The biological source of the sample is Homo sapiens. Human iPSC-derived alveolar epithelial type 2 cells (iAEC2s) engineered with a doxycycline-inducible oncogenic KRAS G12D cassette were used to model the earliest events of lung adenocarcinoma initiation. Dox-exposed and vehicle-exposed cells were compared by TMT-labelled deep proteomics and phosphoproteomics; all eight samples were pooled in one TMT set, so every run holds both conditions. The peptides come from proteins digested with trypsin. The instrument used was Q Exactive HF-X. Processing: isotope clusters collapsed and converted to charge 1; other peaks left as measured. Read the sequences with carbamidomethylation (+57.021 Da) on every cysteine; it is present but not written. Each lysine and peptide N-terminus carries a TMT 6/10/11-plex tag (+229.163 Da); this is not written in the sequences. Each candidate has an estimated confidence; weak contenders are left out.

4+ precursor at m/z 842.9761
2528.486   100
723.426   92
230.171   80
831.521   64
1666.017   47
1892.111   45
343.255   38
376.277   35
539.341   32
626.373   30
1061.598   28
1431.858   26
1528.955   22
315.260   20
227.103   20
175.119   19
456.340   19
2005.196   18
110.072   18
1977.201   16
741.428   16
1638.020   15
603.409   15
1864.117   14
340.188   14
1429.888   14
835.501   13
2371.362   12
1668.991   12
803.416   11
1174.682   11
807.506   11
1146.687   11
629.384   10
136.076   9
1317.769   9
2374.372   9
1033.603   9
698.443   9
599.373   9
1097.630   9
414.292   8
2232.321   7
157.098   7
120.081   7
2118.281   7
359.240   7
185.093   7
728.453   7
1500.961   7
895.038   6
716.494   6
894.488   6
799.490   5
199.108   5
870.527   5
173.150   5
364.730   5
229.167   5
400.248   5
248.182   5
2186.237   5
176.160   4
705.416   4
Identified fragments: 376.277: y1; 539.341: y2; 626.373: y3; 723.426: y4; 894.488: y6; 343.255: b1; 456.340: b2; 603.409: b3; 716.494: b4; 831.521: b5; 1429.888: b9; 1528.955: b10; 1666.017: b11; 1892.111: b13; 2005.196: b14; 2118.281: b15; 2232.321: b16; 705.416: y4-H2O; 315.260: a1; 1500.961: a10; 1638.020: a11; 1864.117: a13; 1977.201: a14; 157.098: internal PS-CO; 185.093: internal PS; 199.108: internal PE-CO; 227.103: internal PE; 340.188: internal PEI; 599.373: internal PSGK; 698.443: internal PSGKV; 835.501: internal PSGKVH; 110.072: imm H; 120.081: imm F; 136.076: imm Y; 230.171: whole tag
Proposed peptides:
- ILFLDPSGKVHPEIINENGNPSYK - 0.99
Modified residues: only the fixed ones
Monoisotopic mass: 3367.8749 Da
Precursor error: +0.1 ppm
Share of listed intensity explained: 67%
Bonds covered: 17 of 23
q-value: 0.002
From protein: Thioredoxin domain-containing protein 12 (TXNDC12, O95881)
Residues the ladder does not order: P6-K9, P12-E13, E17-N18, G19-N20